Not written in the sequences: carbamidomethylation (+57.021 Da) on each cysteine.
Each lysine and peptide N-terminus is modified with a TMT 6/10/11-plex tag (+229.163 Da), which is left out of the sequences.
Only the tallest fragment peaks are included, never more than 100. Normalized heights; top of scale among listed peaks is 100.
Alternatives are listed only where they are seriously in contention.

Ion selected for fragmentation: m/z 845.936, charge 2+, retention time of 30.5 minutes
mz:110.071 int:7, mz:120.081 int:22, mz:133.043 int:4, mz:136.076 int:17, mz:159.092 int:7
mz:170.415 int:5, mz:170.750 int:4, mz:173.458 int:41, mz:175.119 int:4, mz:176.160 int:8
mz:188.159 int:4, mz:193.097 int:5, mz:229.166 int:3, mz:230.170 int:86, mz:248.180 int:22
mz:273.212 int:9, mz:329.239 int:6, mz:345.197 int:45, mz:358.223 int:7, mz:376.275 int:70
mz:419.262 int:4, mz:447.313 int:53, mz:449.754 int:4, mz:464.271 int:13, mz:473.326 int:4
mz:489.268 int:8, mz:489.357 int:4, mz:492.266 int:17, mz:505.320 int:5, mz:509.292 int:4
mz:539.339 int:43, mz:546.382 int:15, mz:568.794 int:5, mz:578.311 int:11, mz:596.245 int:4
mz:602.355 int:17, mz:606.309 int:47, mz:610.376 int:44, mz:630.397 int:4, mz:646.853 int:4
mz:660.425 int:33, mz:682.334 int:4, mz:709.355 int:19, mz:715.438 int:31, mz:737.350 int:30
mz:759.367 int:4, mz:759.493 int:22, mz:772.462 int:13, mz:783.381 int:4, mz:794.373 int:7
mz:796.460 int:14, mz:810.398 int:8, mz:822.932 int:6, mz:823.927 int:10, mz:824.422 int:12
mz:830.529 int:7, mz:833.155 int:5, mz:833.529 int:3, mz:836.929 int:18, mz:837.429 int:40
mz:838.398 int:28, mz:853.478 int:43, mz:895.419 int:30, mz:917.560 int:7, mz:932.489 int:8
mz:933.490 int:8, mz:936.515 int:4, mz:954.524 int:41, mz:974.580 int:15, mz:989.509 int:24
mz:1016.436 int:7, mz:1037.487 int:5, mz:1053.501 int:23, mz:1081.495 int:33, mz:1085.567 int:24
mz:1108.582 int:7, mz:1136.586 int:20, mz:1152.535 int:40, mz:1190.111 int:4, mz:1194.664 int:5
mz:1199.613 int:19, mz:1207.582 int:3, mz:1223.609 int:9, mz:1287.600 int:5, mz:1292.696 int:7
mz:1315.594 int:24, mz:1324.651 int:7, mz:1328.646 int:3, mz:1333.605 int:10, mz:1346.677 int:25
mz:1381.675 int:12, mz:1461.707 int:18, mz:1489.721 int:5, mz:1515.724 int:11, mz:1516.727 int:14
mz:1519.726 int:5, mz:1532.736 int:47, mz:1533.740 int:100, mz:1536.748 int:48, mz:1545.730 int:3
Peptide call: DFNMTGWAYK [near certain, 99%]
Modified residues: only the fixed ones
Explained intensity: 52%
Bond coverage: 9 of 9
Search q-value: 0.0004
Protein: Protein phosphatase 1H (PPM1H, Q9ULR3)
Location: 352-361
Protein's organism: Homo sapiens
Neutral mass: 1689.857 Da
Fragment matches: cleaved tag at 230.170 | y_1 at 376.275 | b_3 at 606.309 | b_1 at 345.197 | y_3 at 610.376 | y_5 at 853.478 | y_2 at 539.339 | y_6 at 954.524 | b_8 at 1152.535 | precursor-NH3^2 at 837.429 | b_7 at 1081.495 | b_6 at 895.419 | b_4 at 737.350 | b_5 at 838.398 | y_9 at 1346.677 | b_9 at 1315.594 | y_7 at 1085.567 | a_7 at 1053.501 | immonium F at 120.081 | y_8 at 1199.613 | a_4 at 709.355 | precursor-H2O^2 at 836.929 | b_2 at 492.266 | immonium Y at 136.076 | y_4 at 796.460 | a_2 at 464.271 | a_3 at 578.311 | a_5 at 810.398 | immonium W at 159.092 | a_9 at 1287.600 | y_6-H2O at 936.515

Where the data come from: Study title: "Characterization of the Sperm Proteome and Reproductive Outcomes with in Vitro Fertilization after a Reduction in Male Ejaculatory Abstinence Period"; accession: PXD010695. Taxon: Homo sapiens. Recorded for this sample: material: sperm from semen; clinical group: normal. Cleavage enzyme: trypsin. Acquired on Orbitrap Fusion with HCD.